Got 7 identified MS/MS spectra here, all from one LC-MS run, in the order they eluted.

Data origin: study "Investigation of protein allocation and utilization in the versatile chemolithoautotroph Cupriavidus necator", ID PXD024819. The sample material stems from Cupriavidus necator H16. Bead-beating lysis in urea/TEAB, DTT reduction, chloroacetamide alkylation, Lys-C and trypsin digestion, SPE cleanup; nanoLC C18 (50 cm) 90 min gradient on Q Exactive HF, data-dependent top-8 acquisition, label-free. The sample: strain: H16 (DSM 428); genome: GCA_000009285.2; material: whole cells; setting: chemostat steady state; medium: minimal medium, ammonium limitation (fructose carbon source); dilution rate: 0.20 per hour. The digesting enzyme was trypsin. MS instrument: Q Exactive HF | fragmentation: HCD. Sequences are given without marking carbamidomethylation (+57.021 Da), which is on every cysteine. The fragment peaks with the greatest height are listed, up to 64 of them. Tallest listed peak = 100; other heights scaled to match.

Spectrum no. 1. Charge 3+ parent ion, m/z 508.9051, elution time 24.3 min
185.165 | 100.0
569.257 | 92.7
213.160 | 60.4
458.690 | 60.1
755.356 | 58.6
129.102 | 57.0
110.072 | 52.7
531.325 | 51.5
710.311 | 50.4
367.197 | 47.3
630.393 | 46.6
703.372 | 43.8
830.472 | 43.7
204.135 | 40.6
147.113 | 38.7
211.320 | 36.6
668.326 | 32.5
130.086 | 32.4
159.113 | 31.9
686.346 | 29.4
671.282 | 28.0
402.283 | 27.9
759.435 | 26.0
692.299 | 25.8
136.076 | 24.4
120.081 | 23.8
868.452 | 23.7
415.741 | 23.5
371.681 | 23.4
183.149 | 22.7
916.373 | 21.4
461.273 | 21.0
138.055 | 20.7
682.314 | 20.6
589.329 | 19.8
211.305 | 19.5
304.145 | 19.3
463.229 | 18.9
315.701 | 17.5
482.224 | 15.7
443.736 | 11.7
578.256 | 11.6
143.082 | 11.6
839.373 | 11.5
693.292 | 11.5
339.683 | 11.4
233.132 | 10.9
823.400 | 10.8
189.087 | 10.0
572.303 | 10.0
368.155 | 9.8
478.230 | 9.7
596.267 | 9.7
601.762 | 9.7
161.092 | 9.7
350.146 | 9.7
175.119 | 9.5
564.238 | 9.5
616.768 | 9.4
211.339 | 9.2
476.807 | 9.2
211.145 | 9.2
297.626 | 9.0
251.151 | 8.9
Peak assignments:
  147.113 y1 +K
  204.135 y2 +G
  367.197 y3 +Y
  482.224 y4 +D
  569.257 y5 +S
  668.326 y6 +V
  755.356 y7 +S
  671.282 b6
  129.102 y1-H2O
  130.086 y1-NH3
  839.373 b8-H2O
  233.132 a2
  110.072 H immonium
  136.076 Y immonium
Best hit: M[+15.9949]IDHTGVSVSDYGK
Estimated confidence: confident
Further peaks fit a co-eluting peptide: ETHIDNLNQNSLK (3+), giving b3 368.155, y4 461.273, y5 589.329, b5 596.267, y6 703.372, b6 710.311, b7 823.400

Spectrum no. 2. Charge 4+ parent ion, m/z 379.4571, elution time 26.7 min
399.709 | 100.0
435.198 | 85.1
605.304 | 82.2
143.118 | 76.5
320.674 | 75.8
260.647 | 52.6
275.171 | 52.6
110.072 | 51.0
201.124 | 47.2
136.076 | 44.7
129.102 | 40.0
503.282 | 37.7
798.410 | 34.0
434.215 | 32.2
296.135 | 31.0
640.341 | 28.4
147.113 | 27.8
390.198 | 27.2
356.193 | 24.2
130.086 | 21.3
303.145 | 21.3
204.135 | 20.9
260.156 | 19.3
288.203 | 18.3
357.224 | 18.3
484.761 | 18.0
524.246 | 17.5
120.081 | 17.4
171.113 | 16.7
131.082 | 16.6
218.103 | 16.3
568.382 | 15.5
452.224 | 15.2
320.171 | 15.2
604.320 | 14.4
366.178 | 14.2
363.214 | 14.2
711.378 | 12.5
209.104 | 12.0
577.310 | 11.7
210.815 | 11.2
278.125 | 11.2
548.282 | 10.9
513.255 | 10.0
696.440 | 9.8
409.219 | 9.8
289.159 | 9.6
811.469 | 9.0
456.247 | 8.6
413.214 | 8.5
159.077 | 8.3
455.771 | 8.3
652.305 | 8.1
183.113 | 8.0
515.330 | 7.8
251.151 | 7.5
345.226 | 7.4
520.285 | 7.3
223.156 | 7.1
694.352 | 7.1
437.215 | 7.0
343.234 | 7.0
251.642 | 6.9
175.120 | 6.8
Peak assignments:
  147.113 y1 +K
  204.135 y2 +G
  275.171 y3 +A
  390.198 y4 +D
  503.282 y5 +I
  640.341 y6 +H
  320.674 y6(2+)
  711.378 y7 +A
  356.193 y7(2+)
  798.410 y8 +S
  399.709 y8(2+)
  456.247 y9(2+) +I
  484.761 y10(2+) +G
  320.171 b2 +YR
  434.215 b3 +N
  604.320 b5 +IG
  129.102 y1-H2O
  130.086 y1-NH3
  694.352 y7-NH3
  303.145 b2-NH3
  131.082 int. SA-CO
  143.118 int. IG-CO
  159.077 int. SA
  171.113 int. IG
  183.113 int. IS-H2O
  201.124 int. IS
  209.104 int. AH
  223.156 int. HI-CO
  251.151 int. HI
  278.125 int. SAH-H2O
  296.135 int. SAH
  366.178 int. HID
  409.219 int. ISAH
  437.215 int. AHID
  110.072 H immonium
  136.076 Y immonium
Best hit: YRNIGISAHIDAGK
Estimated confidence: confident
Further peaks fit a co-eluting peptide: DLVDGAPKPVK (3+), giving y3 343.234, y5 568.382, y7 696.440, y8 811.469

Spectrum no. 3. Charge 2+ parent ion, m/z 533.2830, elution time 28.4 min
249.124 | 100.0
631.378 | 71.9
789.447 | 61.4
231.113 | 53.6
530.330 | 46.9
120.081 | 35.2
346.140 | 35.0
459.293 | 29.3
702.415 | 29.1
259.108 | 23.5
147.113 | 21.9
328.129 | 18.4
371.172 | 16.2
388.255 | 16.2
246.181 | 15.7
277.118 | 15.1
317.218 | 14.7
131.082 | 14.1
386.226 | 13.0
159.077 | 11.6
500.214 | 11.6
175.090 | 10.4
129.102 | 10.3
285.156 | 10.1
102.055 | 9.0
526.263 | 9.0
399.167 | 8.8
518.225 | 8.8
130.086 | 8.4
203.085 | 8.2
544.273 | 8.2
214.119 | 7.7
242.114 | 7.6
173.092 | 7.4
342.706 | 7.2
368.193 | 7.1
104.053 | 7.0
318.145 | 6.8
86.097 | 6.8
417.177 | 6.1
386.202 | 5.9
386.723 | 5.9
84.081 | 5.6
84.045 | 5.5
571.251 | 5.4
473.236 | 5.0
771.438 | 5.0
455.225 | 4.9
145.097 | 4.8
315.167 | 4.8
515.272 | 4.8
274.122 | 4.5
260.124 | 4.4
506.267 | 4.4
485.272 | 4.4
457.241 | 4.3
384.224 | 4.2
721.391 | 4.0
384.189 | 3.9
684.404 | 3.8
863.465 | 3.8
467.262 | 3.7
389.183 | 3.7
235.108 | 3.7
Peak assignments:
  147.113 y1 +K
  246.181 y2 +V
  317.218 y3 +A
  388.255 y4 +A
  459.293 y5 +A
  530.330 y6 +A
  631.378 y7 +T
  702.415 y8 +A
  789.447 y9 +S
  277.118 b2 +EF
  129.102 y1-H2O
  130.086 y1-NH3
  684.404 y8-H2O
  342.706 y8-H2O(2+)
  771.438 y9-H2O
  386.226 y9-H2O(2+)
  259.108 b2-H2O
  346.140 b3-H2O
  417.177 b4-H2O
  518.225 b5-H2O
  102.055 a1
  249.124 a2
  131.082 int. SA-CO
  145.097 int. AT-CO
  159.077 int. SA
  173.092 int. AT
  214.119 int. AAA
  235.108 int. FS
  242.114 int. SAT-H2O
  260.124 int. SAT
  285.156 int. AAAA
  315.167 int. ATAA
  84.045 E-H2O immonium
  84.081 K-NH3 immonium
  120.081 F immonium
Best hit: EFSATAAAAVK
Estimated confidence: confident

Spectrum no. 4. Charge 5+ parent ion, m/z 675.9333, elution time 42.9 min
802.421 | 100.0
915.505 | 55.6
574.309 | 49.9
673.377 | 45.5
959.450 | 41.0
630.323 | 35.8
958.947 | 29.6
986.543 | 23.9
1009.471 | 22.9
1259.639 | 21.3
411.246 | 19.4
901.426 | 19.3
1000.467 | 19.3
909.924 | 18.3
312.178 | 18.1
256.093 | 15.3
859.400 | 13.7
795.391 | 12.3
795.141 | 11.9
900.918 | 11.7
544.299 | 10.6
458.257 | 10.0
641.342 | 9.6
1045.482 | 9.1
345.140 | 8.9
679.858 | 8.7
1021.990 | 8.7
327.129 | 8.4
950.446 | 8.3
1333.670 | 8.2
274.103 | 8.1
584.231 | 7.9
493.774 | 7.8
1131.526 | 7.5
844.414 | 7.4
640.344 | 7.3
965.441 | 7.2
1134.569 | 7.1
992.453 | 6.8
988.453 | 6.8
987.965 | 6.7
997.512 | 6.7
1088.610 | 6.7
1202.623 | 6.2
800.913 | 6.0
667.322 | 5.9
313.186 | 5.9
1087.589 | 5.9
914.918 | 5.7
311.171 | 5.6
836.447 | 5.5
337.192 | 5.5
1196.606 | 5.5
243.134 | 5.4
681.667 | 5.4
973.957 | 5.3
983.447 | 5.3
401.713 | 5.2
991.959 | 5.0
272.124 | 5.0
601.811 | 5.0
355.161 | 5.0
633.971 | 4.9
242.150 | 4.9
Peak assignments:
  312.178 y2 +HR
  411.246 y3 +V
  574.309 y4 +Y
  673.377 y5 +V
  337.192 y5(2+)
  802.421 y6 +E
  401.713 y6(2+)
  915.505 y7 +I
  458.257 y7(2+)
  986.543 y8 +A
  493.774 y8(2+)
  1087.589 y9 +T
  544.299 y9(2+)
  1202.623 y10 +D
  601.811 y10(2+)
  1259.639 y11 +G
  630.323 y11(2+)
  679.858 y12(2+) +V
  1021.990 y20(2+)
  681.667 y20(3+)
  313.186 b3 +AQL
  1196.606 b11
  1333.670 b12 +H
  844.414 b16(2+)
  901.426 b18(2+) +GG
  958.947 b19(2+) +D
  1009.471 b20(2+) +T
  900.918 y17-NH3(2+)
  1000.467 b20-H2O(2+)
  242.150 int. QL
  243.134 int. IE
  256.093 int. GDT-H2O
  272.124 int. VGD
  274.103 int. GDT
  345.140 int. GDTA
  355.161 int. PAGE
  959.450 b19(2+) iso1
Best hit: AQLQDHLATFAHPAGEGGDTVGDTAIEVYVHR
Estimated confidence: confident

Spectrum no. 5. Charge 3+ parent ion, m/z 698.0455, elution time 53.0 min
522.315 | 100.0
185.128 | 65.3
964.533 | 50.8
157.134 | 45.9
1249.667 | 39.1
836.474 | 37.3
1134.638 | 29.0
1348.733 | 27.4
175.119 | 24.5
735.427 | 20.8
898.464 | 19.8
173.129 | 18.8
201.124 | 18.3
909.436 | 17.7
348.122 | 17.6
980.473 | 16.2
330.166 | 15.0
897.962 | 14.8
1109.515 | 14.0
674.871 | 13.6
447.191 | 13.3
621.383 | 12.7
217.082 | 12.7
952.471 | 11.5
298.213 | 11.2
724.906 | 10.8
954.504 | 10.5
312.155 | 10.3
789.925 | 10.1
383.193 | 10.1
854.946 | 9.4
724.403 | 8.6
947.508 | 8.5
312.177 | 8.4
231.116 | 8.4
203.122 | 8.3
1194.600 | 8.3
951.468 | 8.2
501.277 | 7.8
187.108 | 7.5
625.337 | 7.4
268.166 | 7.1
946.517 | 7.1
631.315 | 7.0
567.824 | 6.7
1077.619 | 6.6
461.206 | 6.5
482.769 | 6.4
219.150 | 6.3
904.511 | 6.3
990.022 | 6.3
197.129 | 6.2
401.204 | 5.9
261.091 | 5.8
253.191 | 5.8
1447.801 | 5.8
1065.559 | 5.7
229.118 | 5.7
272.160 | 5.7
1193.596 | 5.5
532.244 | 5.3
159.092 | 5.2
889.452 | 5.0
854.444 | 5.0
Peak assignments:
  175.119 y1 +R
  312.177 y2 +H
  522.315 y4 +PL
  621.383 y5 +V
  735.427 y6 +N
  836.474 y7 +T
  964.533 y8 +Q
  482.769 y8(2+)
  1077.619 y9 +I
  1134.638 y10 +G
  567.824 y10(2+)
  1249.667 y11 +D
  625.337 y11(2+)
  1348.733 y12 +V
  674.871 y12(2+)
  1447.801 y13 +V
  724.403 y13(2+)
  789.925 y14(2+) +M
  854.444 y15(2+) +E
  897.962 y16(2+) +S
  954.504 y17(2+) +L
  990.022 y18(2+) +A
  185.128 b2 +IA
  298.213 b3 +L
  946.517 y8-H2O
  947.508 y8-NH3
  889.452 y16-NH3(2+)
  157.134 a2
  173.129 int. LS-CO
  197.129 int. VP
  201.124 int. LS
  203.122 int. MV-CO
  217.082 int. SE
  231.116 int. MV
  261.091 int. EM
  272.160 int. ALS
  312.155 int. LSE-H2O
  330.166 int. LSE
  348.122 int. SEM
  401.204 int. ALSE
  447.191 int. SEMV
  461.206 int. LSEM
  724.906 y13(2+) iso1
  854.946 y15(2+) iso1
  898.464 y16(2+) iso1
Best hit: IALSEMVVDGIQTNVPLHR
Estimated confidence: confident

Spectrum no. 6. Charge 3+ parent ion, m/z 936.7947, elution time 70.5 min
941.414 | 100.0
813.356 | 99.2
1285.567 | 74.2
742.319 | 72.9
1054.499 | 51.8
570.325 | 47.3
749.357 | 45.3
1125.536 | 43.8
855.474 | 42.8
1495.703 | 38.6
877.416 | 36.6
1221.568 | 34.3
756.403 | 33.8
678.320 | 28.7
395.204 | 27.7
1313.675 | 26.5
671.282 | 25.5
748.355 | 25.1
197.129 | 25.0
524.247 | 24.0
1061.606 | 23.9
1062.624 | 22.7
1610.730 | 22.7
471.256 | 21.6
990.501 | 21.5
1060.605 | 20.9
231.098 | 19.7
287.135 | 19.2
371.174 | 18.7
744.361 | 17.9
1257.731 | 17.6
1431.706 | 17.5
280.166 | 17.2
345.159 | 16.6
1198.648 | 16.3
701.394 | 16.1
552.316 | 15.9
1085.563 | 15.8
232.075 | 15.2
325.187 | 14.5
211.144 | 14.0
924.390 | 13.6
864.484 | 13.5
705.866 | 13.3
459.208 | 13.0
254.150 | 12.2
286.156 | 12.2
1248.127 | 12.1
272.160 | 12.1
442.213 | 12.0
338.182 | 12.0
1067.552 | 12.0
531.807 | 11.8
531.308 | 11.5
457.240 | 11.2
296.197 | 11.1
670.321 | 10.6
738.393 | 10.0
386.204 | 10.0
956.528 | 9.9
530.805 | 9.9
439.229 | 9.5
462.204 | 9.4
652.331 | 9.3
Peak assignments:
  338.182 y2 +YR
  395.204 y3 +G
  524.247 y4 +E
  671.282 y5 +M[+15.9949]
  742.319 y6 +A
  813.356 y7 +A
  941.414 y8 +Q
  1054.499 y9 +L
  1125.536 y10 +A
  1285.567 y11 +C
  1495.703 y13 +PI
  748.355 y13(2+)
  1610.730 y14 +D
  272.160 b3 +ALS
  471.256 b5 +AQ
  570.325 b6 +V
  756.403 b7 +W
  855.474 b8 +V
  956.528 b9 +T
  1085.563 b10 +E
  1198.648 b11 +I
  1313.675 b12 +D
  678.320 y6-CH4SO
  749.357 y7-CH4SO
  877.416 y8-CH4SO
  924.390 y8-NH3
  462.204 y8-H2O(2+)
  990.501 y9-CH4SO
  1221.568 y11-CH4SO
  1431.706 y13-CH4SO
  254.150 b3-H2O
  325.187 b4-H2O
  552.316 b6-H2O
  738.393 b7-H2O
  1067.552 b10-H2O
  211.144 int. PI
  231.098 int. TE
  232.075 int. CA
  286.156 int. VW
  287.135 int. SAQ
  345.159 int. ICA
  371.174 int. PIC
  386.204 int. SAQV
  442.213 int. PICA
  459.208 int. TEID
Best hit: ALSAQVWVTEIDPICALQAAM[+15.9949]EGYR
Estimated confidence: confident

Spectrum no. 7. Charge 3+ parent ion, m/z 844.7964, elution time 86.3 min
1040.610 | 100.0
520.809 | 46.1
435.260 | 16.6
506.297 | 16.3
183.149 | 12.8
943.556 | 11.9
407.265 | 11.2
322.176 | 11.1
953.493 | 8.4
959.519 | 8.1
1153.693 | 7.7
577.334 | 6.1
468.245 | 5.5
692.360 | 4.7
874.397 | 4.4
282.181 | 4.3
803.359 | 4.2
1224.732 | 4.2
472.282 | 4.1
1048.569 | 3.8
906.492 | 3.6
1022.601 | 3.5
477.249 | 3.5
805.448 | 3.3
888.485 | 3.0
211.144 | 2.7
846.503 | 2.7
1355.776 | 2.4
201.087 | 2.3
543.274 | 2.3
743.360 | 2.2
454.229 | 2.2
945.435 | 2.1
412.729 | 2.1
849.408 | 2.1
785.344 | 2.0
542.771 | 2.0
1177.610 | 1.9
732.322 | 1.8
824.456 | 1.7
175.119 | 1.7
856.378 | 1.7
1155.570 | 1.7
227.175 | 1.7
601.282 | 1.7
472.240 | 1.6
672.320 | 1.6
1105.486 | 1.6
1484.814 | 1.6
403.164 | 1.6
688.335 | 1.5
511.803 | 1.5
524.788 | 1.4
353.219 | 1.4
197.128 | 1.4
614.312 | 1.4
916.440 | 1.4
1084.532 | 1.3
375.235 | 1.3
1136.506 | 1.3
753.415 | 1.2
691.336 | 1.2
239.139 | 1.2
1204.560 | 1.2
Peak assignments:
  175.119 y1 +R
  375.235 y3 +LS
  846.503 y8
  943.556 y9 +P
  472.282 y9(2+)
  1040.610 y10 +P
  520.809 y10(2+)
  1153.693 y11 +L
  1224.732 y12 +A
  1355.776 y13 +M
  1484.814 y14 +E
  322.176 b3 +[-17.0265]-QLP
  435.260 b4 +I
  506.297 b5 +A
  577.334 b6 +A
  692.360 b7 +D
  805.448 b8 +L
  906.492 b9 +T
  1048.569 b11 +AA
  1177.610 b12 +E
  1022.601 y10-H2O
  511.803 y10-H2O(2+)
  888.485 b9-H2O
  959.519 b10-H2O
  197.128 a2
  407.265 a4
  183.149 int. LP-CO
  201.087 int. AE
  211.144 int. LP
  282.181 int. PIA
  353.219 int. PIAA
  403.164 int. AAEM
  454.229 int. PPGTT
  468.245 int. PIAAD
Best hit: [-17.0265]-QLPIAADLTAAEMALPPGTTLVLSR
Estimated confidence: confident